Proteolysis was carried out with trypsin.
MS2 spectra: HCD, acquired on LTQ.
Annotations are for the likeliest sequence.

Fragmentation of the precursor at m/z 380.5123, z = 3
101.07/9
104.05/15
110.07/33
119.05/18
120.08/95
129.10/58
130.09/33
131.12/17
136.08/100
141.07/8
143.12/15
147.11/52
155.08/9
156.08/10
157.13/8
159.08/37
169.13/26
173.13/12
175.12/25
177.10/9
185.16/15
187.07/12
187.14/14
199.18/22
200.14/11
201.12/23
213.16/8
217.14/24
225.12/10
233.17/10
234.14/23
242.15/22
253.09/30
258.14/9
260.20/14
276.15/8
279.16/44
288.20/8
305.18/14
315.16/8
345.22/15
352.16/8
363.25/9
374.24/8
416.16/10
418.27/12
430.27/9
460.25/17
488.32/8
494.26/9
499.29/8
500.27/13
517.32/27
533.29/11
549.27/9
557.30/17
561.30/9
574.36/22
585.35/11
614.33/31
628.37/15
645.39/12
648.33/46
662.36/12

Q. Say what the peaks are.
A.
y1 +K	147.11
y2 +I	260.20
y4 +SM(ox)	494.26
b3 +YDH	416.16
y1-H2O	129.10
y1-NH3	130.09
y4-CH4SO	430.27
y5-CH4SO	561.30
DHV internal	352.16
M immonium	104.05
H immonium	110.07
Y immonium	136.08

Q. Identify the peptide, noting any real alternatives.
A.
  YDHVMSM(ox)IK - very likely, 85%
  YDHVM(ox)SMIK - long shot, 15%
Localization is not certain.

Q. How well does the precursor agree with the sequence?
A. m/z (calc) = 380.5123; error = 0.0 ppm.

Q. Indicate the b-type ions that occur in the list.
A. b3.

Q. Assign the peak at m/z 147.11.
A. m/z 147.11: y1, the last residue (K), charge 1+.

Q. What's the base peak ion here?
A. You are looking at Y immonium at m/z 136.08, which corresponds to the immonium ion of tyrosine.